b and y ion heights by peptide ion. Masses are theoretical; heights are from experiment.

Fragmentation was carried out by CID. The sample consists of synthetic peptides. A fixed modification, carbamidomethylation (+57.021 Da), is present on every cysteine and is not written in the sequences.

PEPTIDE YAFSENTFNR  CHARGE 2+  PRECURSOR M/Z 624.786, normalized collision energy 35
507.7356,100 "y(8)++"
1014.4639,73 "y(8)"
867.3955,72 "y(7)"
651.3209,41 "y(5)"
780.3635,29 "y(6)"
235.1077,28 "b(2)"
436.2303,19 "y(3)"
537.2780,16 "y(4)"
598.2507,15 "b(5)"
382.1761,15 "b(3)"
289.1619,9 "y(2)"
469.2082,8 "b(4)"
543.2542,6 "y(9)++"
1085.5011,5 "y(9)"
1074.4528,5 "b(9)"
813.3414,4 "b(7)"
712.2937,4 "b(6)"
960.4098,4 "b(8)"
434.2014,2 "y(7)++"
390.6854,1 "y(6)++"
326.1641,1 "y(5)++"
175.1190,1 "y(1)"

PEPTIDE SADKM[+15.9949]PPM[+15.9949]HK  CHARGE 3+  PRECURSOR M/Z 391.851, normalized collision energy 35
508.2386,100 "y(8)++"
543.7571,24 "y(9)++"
450.7251,23 "y(7)++"
625.3126,20 "y(5)"
159.0764,19 "b(2)"
372.1733,14 "b(7)++"
274.1034,13 "b(3)"
528.2599,12 "y(4)"
514.2204,11 "b(9)++"
549.2337,11 "b(5)"
313.1600,9 "y(5)++"
772.3480,5 "y(6)"
284.1717,5 "y(2)"
275.1205,4 "b(5)++"
402.1983,4 "b(4)"
386.6777,4 "y(6)++"
147.1128,3 "y(1)"
431.2071,3 "y(3)"
445.6910,2 "b(8)++"
323.6469,2 "b(6)++"
646.2865,1 "b(6)"
890.3746,1 "b(8)"
216.1072,1 "y(3)++"
264.6336,1 "y(4)++"

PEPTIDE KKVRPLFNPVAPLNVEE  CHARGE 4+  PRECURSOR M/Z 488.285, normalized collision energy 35
417.5959,100 "b(11)+++"
393.9169,82 "b(10)+++"
601.6928,76 "b(16)+++"
625.8903,73 "b(11)++"
700.3512,39 "y(6)"
787.9801,36 "b(14)++"
771.3883,35 "y(7)"
590.3717,34 "b(10)++"
492.3111,16 "b(8)++"
360.8941,16 "b(9)+++"
148.0604,15 "y(1)"
540.8375,10 "b(9)++"
277.1030,5 "y(2)"
730.9586,4 "b(13)++"
837.5143,3 "b(15)++"
609.4195,2 "b(5)"
361.7554,2 "b(6)++"
435.2896,2 "b(7)++"
376.1714,2 "y(3)"
356.2656,1 "b(3)"
512.3667,1 "b(4)"
847.4672,1 "y(15)++"
674.4166,1 "b(12)++"
171.4604,1 "b(4)+++"
305.2134,1 "b(5)++"
328.5432,1 "b(8)+++"
869.5720,1 "b(7)"
257.1972,1 "b(2)"
983.6149,1 "b(8)"
1179.7361,1 "b(10)"
722.5035,1 "b(6)"

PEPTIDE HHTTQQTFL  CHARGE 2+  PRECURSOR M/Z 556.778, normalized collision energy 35
491.2305,100 "b(8)++"
477.2205,43 "b(4)"
417.6963,38 "b(7)++"
834.3853,29 "b(7)"
279.1703,22 "y(2)"
733.3376,19 "b(6)"
605.2791,11 "b(5)"
508.2766,7 "y(4)"
275.1251,6 "b(2)"
380.2180,6 "y(3)"
981.4537,3 "b(8)"
367.1725,3 "b(6)++"
636.3351,2 "y(5)"
376.1728,2 "b(3)"
838.4305,2 "y(7)"
737.3828,1 "y(6)"
488.2484,1 "y(8)++"
975.4894,1 "y(8)"
239.1139,1 "b(4)++"
303.1432,1 "b(5)++"

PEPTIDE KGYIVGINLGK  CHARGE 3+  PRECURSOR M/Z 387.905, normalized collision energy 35
601.3668,100 "y(6)"
462.2711,84 "b(4)"
281.1734,52 "b(5)++"
301.1870,45 "y(6)++"
431.2613,33 "y(4)"
561.3395,26 "b(5)"
618.3610,17 "b(6)"
350.7213,16 "y(7)++"
309.6841,14 "b(6)++"
366.2262,12 "b(7)++"
544.3453,10 "y(5)"
479.7896,8 "b(9)++"
175.0972,6 "b(3)++"
272.6763,5 "y(5)++"
317.2183,5 "y(3)"
423.2476,4 "b(8)++"
204.1343,4 "y(2)"
508.3004,3 "b(10)++"
216.1343,3 "y(4)++"
147.1128,2 "y(1)"
731.4450,2 "b(7)"
349.1870,1 "b(3)"
186.1237,1 "b(2)"
700.4352,1 "y(7)"
517.3057,1 "y(10)++"
159.1128,1 "y(3)++"
845.4880,1 "b(8)"
231.6392,1 "b(4)++"
407.2633,1 "y(8)++"
813.5193,1 "y(8)"

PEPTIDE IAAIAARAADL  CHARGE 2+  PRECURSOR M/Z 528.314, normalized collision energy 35
809.4992,100 "b(9)"
462.7667,82 "b(10)++"
687.3784,76 "y(7)"
247.1288,43 "y(2)"
616.3413,39 "y(6)"
871.4996,38 "y(9)"
369.2496,25 "b(4)"
924.5261,22 "b(10)"
256.1656,22 "b(3)"
440.2867,19 "b(5)"
667.4250,19 "b(7)"
800.4625,18 "y(8)"
545.3042,14 "y(5)"
738.4621,14 "b(8)"
185.1284,13 "b(2)"
389.2031,11 "y(4)"
511.3239,9 "b(6)"
436.2534,8 "y(9)++"
405.2532,6 "b(9)++"
318.1660,4 "y(3)"
942.5367,3 "y(10)"
400.7349,1 "y(8)++"
471.7720,1 "y(10)++"
344.1928,1 "y(7)++"

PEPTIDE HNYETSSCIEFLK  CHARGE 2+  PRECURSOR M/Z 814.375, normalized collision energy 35
1376.6403,100 "y(11)"
1084.5343,61 "y(9)"
1213.5769,61 "y(10)"
1490.6832,43 "y(12)"
1221.4841,35 "b(10)"
983.4866,33 "y(8)"
252.1091,29 "b(2)"
407.2653,27 "y(3)"
544.2150,23 "b(4)"
536.3079,22 "y(4)"
1481.6366,21 "b(12)"
896.4546,20 "y(7)"
1368.5525,16 "b(11)"
1092.4415,15 "b(9)"
415.1725,14 "b(3)"
649.3920,12 "y(5)"
611.2457,11 "b(10)++"
732.2947,11 "b(6)"
645.2627,10 "b(5)"
979.3574,9 "b(8)"
745.8452,7 "y(12)++"
741.3219,7 "b(12)++"
684.7799,7 "b(11)++"
546.7244,4 "b(9)++"
260.1969,4 "y(2)"
490.1823,2 "b(8)++"
809.4226,2 "y(6)"
819.3268,2 "b(7)"
607.2921,1 "y(10)++"
492.2469,1 "y(8)++"
410.1670,1 "b(7)++"
366.6510,1 "b(6)++"
405.2149,1 "y(6)++"

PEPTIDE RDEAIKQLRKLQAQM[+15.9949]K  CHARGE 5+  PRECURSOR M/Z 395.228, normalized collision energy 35
463.2783,100 "y(11)+++"
377.8937,63 "y(9)+++"
272.1353,49 "b(2)"
401.1779,39 "b(3)"
472.2150,28 "b(4)"
524.6520,15 "y(13)+++"
493.9633,14 "b(12)+++"
420.5799,14 "y(10)+++"
370.8841,12 "b(9)+++"
493.2439,12 "y(4)"
560.3286,11 "b(14)+++"
630.3663,10 "y(10)++"
451.2771,9 "b(11)+++"
294.1482,8 "y(2)"
413.5825,8 "b(10)+++"
517.6423,7 "b(13)+++"
566.3370,6 "y(9)++"
585.2991,5 "b(5)"
357.2007,5 "b(6)++"
621.3025,4 "y(5)"
147.1128,4 "y(1)"
567.6662,4 "y(14)+++"
509.7950,4 "y(8)++"
201.0926,2 "b(3)++"
340.1991,2 "y(8)+++"
606.0085,2 "y(15)+++"
694.4138,2 "y(11)++"
247.1256,2 "y(4)++"
311.1549,2 "y(5)++"
713.3940,1 "b(6)"
318.8504,1 "b(8)+++"
609.3403,1 "b(15)+++"
293.1532,1 "b(5)++"
676.4120,1 "b(11)++"
740.4413,1 "b(12)++"
288.1653,1 "y(7)+++"
734.3865,1 "y(6)"
786.4744,1 "y(13)++"
775.9599,1 "b(13)++"
908.5091,1 "y(15)++"
839.9892,1 "b(14)++"
841.4526,1 "b(7)"